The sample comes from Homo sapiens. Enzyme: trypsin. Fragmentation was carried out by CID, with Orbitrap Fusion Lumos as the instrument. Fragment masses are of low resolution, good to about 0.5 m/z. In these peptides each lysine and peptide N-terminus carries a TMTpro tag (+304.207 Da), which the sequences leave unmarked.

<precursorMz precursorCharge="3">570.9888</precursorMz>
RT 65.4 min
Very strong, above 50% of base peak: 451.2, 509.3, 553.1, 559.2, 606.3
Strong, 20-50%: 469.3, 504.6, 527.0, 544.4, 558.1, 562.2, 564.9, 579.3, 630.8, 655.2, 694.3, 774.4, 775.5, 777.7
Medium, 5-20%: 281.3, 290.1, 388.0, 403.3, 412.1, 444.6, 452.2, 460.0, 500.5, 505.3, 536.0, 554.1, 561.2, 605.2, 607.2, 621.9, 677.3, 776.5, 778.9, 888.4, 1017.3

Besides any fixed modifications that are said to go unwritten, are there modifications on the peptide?
No, none.

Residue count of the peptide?
Its length is 10 residues.

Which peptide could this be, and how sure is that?
SLTPANEDQK (confident)

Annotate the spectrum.
606.3 -> b(3), 451.2 -> y(1), 553.1 -> y(7)^2+, 509.3 -> b(7)^2+, 564.9 -> precursor-H2O^3+, 694.3 -> y(3), 579.3 -> y(2), 504.6 -> y(6)^2+, 469.3 -> y(5)^2+, 774.4 -> b(5), 630.8 -> b(9)^2+, 562.2 -> y(2)-NH3, 607.2 -> b(3) isotope, 412.1 -> y(4)^2+, 621.9 -> b(9)-H2O^2+, 888.4 -> b(6), 561.2 -> y(2)-H2O, 505.3 -> b(2), 290.1 -> y(2)^2+, 452.2 -> y(1) isotope, 444.6 -> b(6)^2+, 1017.3 -> b(7), 677.3 -> y(3)-NH3, 460.0 -> y(5)-H2O^2+

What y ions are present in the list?
y1, y2, y3, y4, y5, y6 and y7.

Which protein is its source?
60 kDa heat shock protein, mitochondrial (HSPD1, P10809), residues 453 to 462.